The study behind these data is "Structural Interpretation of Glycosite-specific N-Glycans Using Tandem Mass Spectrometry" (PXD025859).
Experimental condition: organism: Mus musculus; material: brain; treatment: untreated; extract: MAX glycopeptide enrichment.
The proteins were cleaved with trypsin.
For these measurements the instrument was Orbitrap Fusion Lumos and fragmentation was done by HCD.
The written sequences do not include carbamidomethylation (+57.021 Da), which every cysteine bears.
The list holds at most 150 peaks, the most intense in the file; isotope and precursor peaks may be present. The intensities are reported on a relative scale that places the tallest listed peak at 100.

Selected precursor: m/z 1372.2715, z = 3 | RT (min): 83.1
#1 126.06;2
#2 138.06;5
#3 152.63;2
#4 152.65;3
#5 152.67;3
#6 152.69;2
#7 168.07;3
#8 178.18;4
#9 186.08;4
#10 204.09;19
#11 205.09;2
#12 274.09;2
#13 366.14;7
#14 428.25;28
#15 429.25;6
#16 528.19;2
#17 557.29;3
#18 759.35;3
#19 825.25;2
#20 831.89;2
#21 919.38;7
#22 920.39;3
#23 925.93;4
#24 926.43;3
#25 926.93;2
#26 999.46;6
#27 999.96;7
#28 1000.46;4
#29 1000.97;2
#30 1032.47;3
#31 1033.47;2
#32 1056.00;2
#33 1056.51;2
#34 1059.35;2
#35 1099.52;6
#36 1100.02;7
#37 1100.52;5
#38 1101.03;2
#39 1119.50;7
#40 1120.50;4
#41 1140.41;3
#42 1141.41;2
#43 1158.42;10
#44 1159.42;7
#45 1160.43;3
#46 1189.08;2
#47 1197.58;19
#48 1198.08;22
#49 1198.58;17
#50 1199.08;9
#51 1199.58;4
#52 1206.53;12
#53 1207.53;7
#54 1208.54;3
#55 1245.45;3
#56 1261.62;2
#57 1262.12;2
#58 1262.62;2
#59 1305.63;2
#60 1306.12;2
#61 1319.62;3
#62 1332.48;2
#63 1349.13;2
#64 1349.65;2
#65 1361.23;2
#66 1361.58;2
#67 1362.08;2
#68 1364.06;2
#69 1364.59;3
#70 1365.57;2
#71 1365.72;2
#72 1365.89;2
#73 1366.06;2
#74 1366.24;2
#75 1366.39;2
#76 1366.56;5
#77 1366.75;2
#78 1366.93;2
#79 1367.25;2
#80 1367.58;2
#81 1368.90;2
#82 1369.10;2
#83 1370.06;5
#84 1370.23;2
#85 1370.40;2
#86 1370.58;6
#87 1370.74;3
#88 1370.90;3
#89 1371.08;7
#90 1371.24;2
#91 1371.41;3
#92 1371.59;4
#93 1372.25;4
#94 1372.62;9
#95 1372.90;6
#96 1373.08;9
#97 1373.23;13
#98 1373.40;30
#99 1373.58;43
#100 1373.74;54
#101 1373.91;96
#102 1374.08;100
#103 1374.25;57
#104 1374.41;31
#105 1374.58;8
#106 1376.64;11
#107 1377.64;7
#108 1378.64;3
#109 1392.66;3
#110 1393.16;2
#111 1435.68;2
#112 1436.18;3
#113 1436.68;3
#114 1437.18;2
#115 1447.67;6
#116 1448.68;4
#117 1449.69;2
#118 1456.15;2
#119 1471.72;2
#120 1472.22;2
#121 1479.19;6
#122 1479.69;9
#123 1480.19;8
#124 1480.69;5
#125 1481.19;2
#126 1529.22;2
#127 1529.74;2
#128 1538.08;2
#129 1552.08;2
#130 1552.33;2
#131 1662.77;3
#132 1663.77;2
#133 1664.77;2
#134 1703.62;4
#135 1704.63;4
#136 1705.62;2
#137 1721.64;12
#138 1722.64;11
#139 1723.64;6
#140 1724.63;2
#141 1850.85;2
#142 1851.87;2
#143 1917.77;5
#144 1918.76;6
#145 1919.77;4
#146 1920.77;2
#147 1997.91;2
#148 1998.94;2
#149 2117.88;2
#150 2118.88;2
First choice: SCGSSCADSFVSSSSSQPVSIFSTSQAGLSSLCSDEPPSK (confidence 0.99)
Modified residues: only the fixed ones | Calculated monoisotopic mass: 4113.7725 Da | Matched intensity: 38% | Bonds covered: 21 of 39 | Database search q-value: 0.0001 | Protein: Reticulon-3 (Rtn3, Q9ES97) | Position in protein: 42-81 | Neutral mass: 4113.793 Da | Order taken from the database: S1-D8, S9-F10, S14-Q17, P18-V19, S23-T24, S25-Q26, S34-D35, P37-K40
Explained peaks: 428.25 [y4]; 1198.08 [y23^2 M+1]; 1197.58 [y23^2]; 1198.58 [y23^2 M+2]; 1206.53 [y11]; 1721.64 [b17]; 1376.64 [y13]; 1722.64 [b17 M+1]; 1158.42 [b11]; 1199.08 [y23^2 M+3]; 1479.69 [y29^2 M+1]; 1480.19 [y29^2 M+2]; 1207.53 [y11 M+1]; 1119.50 [y10]; 1377.64 [y13 M+1]; 1100.02 [y21^2 M+1]; 999.96 [y19^2 M+1]; 919.38 [y8]; 1159.42 [b11 M+1]; 1447.67 [y14]; 1723.64 [b17 M+2]; 429.25 [y4 M+1]; 1099.52 [y21^2]; 1479.19 [y29^2]; 1918.76 [b19 M+1]; 999.46 [y19^2]; 1100.52 [y21^2 M+2]; 1917.77 [b19]; 1480.69 [y29^2 M+3]; 1000.46 [y19^2 M+2]; 1703.62 [b17-H2O]; 1448.68 [y14 M+1]; 925.93 [y18^2]; 1120.50 [y10 M+1]; 1704.63 [b17-H2O M+1]; 1919.77 [b19 M+2]; 1208.54 [y11 M+2]; 1378.64 [y13 M+2]; 1160.43 [b11 M+2]; 1436.68 [y28^2 M+2]; 759.35 [y7]; 1140.41 [b11-H2O]; 1436.18 [y28^2 M+1]; 1245.45 [b12]; 926.43 [y18^2 M+1]; 1662.77 [y16]; 1319.62 [y12]; 920.39 [y8 M+1]; 557.29 [y5]; 1032.47 [y9]; 1059.35 [b10]; 1850.85 [y18]; 1000.97 [y19^2 M+3]; 1449.69 [y14 M+2]; 1851.87 [y18 M+1]; 1101.03 [y21^2 M+3]; 1056.51 [y20^2 M+1]; 1724.63 [b17 M+3]; 1997.91 [y19]; 1663.77 [y16 M+1]; 1705.62 [b17-H2O M+2]; 1033.47 [y9 M+1]; 2118.88 [b21 M+1]; 1056.00 [y20^2]; 1664.77 [y16 M+2]; 1141.41 [b11-H2O M+1]; 825.25 [b8]; 831.89 [y16^2]; 1435.68 [y28^2]; 926.93 [y18^2 M+2]; 1332.48 [b13]; 1437.18 [y28^2 M+3]; 1920.77 [b19 M+3]; 2117.88 [b21]